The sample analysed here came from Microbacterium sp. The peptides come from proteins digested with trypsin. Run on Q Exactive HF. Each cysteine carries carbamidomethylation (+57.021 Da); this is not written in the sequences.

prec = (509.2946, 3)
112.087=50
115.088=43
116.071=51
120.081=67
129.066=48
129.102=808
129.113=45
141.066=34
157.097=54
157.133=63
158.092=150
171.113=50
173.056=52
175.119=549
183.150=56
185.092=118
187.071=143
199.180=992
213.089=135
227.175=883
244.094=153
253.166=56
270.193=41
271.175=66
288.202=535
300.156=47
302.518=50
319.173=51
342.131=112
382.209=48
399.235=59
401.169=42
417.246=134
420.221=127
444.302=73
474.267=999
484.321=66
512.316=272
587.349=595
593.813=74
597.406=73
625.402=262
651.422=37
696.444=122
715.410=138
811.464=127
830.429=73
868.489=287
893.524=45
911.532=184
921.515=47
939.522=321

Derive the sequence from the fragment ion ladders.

The precursor ion (m/z 509.2946, charge 3+) has a neutral mass of 1524.862 Da.

y ladder (C-terminus first), start = water + proton (19.018):
y1 175.119: +156.101 = R
y2 288.202: +113.083 = L/I
y3 417.246: +129.044 = E
y4 474.267: +57.021 = G
y5 587.349: +113.082 = L/I
y ion 715.410: +128.061 = a mass that would fit Q, or A + G
y ion 830.429: +115.019 = D
From the last y ion up to MH+: 695.44 = an unresolved gap

b series, read from the N-terminus, starting from a proton (1.007):
b2 270.193: +269.186 = a mass that would fit L/I + R
b3 399.235: +129.042 = E
b4 512.316: +113.081 = L/I
b5 625.402: +113.086 = L/I
b6 696.444: +71.042 = A
b7 811.464: +115.020 = D
b8 868.489: +57.025 = G
b9 939.522: +71.033 = A

Together the steps give <269.186>ELLADGALGELR, with each open stretch written as its mass. Read L as L or I.

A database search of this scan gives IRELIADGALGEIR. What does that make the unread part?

IR weighs 269.185, for the gap of 269.186.
Whole peptide: calculated 1524.862 Da, measured 1524.862.

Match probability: 0.99
Peaks accounted for: 112.087 (imm(R-NH3)), 129.066 (int GA), 129.113 (imm(R)), 158.092 (y1-NH3), 171.113 (int LG), 173.056 (int DG), 175.119 (y1), 187.071 (int AD), 199.180 (int LI-CO), 227.175 (int LI), 244.094 (int ADG), 253.166 (b2-NH3), 270.193 (b2), 271.175 (y2-NH3), 288.202 (y2), 300.156 (int IAD), 382.209 (b3-NH3), 399.235 (b3), 417.246 (y3), 474.267 (y4), 484.321 (a4), 512.316 (b4), 587.349 (y5), 597.406 (a5), 625.402 (b5), 696.444 (b6), 715.410 (y7), 811.464 (b7), 830.429 (y8), 868.489 (b8), 911.532 (a9), 921.515 (b9-H2O), 939.522 (b9)